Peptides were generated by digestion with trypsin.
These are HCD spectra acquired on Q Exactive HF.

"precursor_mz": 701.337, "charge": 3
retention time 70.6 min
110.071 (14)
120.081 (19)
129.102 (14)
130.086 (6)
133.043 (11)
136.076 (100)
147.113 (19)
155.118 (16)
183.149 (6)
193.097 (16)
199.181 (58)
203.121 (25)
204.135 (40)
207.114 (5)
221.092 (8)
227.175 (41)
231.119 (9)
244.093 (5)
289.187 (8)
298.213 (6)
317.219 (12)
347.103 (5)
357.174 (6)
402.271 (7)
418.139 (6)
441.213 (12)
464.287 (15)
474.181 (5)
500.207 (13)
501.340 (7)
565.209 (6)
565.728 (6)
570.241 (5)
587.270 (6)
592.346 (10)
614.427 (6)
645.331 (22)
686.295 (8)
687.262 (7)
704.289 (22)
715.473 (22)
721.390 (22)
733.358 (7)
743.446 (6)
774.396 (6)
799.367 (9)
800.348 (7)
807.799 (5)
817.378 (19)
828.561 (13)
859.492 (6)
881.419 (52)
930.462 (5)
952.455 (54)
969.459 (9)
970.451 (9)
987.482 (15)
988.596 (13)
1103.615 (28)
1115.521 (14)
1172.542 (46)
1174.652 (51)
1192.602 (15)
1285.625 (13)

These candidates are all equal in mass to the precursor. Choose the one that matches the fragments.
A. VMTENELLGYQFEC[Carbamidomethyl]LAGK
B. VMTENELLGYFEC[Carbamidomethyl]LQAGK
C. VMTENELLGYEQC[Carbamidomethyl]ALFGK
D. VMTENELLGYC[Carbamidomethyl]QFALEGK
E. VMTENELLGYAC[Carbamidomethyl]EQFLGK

VMTENELLGYAC[Carbamidomethyl]EQFLGK, option E. How many b and y ions match? 11 for A, 11 for B, 12 for C, 11 for D and 17 for E.

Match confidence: 0.99
Interpreted peaks: y1 at 147.113 | y2 at 204.135 | y3 at 317.219 | y4 at 464.287 | y5 at 592.346 | y6 at 721.390 | y7 at 881.419 | y7++ at 441.213 | y8 at 952.455 | y9 at 1115.521 | y10 at 1172.542 | y11 at 1285.625 | b2 at 231.119 | b6 at 704.289 | b7 at 817.378 | b8 at 930.462 | b9 at 987.482 | y1-H2O at 129.102 | y1-NH3 at 130.086 | b6-NH3 at 687.262 | b7-H2O at 799.367 | b7-NH3 at 800.348 | b9-NH3 at 970.451 | a2 at 203.121 | int. GY-CO at 193.097 | int. GY at 221.092 | int. EN at 244.093 | int. C[Carbamidomethyl]EQ at 418.139 | int. TENE at 474.181 | int. C[Carbamidomethyl]EQF at 565.209 | immonium F at 120.081 | immonium C(cam) at 133.043 | immonium Y at 136.076
Another precursor seems to contribute: LLADC[Carbamidomethyl]LTIVIAAK (2+), giving b2 at 227.175 | y3 at 289.187 | b3 at 298.213 | y4 at 402.271 | y5 at 501.340 | y6 at 614.427 | y7 at 715.473 | y8 at 828.561 | y10 at 1103.615 | y11 at 1174.652